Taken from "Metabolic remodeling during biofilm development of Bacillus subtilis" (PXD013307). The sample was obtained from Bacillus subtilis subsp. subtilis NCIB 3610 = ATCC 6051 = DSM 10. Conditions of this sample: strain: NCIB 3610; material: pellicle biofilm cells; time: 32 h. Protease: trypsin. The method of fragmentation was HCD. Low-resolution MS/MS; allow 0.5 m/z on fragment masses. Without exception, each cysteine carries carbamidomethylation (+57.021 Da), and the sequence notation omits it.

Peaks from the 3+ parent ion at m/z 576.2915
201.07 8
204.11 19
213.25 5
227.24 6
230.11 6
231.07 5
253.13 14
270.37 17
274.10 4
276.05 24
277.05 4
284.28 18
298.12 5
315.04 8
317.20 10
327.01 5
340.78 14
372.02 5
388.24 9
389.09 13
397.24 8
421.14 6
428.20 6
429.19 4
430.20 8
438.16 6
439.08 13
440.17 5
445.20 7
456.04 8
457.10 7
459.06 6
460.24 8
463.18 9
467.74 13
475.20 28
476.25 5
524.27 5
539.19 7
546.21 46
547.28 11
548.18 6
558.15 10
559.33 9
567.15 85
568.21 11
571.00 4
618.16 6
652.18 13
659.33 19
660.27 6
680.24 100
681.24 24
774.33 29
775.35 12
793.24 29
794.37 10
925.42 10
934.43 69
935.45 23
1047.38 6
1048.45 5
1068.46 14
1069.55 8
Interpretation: HDWQIICDLASALGK, 0.99
Modified residues: only the fixed ones | Molecular formula: C76H119N21O23S | Calculated monoisotopic mass: 1725.8508 Da | Precursor mass error: +1.1 ppm | Explained intensity: 71% | Bonds covered: 12 of 14 | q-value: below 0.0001 | Species: Bacillus subtilis | Neutral mass: 1725.853 Da | Order not fixed by the main ion series: H1-D2, G14-K15
Fragment ions: 204.11 y2, 317.20 y3, 388.24 y4, 475.20 y5, 546.21 y6, 659.33 y7, 774.33 y8, 934.43 y9, 467.74 y9 2+, 1047.38 y10, 524.27 y10 2+, 253.13 b2, 439.08 b3, 567.15 b4, 284.28 b4 2+, 680.24 b5, 340.78 b5 2+, 793.24 b6, 397.24 b6 2+, 1068.46 b8, 421.14 b3-H2O, 539.19 a4, 476.25 y5 M+1, 547.28 y6 M+1, 568.21 b4 M+1, 660.27 y7 M+1, 681.24 b5 M+1, 794.37 b6 M+1, 935.45 y9 M+1, 1069.55 b8 M+1